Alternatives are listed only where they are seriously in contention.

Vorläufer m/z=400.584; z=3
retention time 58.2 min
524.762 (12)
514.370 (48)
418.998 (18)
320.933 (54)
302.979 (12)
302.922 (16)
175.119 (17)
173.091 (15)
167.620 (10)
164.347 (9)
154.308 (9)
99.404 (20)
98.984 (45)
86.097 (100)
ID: TAVETAILLLR [good]
PTMs: none
Chemical formula: C54H98N14O16
Calculated monoisotopic mass: 1198.7285 Da
Bond coverage: 3 of 10
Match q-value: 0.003
Residues the ladder does not order: T1-A2, V3-I7
Fragment assignments: 86.097 [imm(L/I)], 173.091 [b2], 175.119 [y1], 514.370 [y4]

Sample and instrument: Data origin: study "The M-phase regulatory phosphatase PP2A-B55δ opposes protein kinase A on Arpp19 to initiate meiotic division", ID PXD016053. Species of origin: Xenopus laevis. The protein sample was treated with trypsin for digestion. Instrument used: Q Exactive Plus.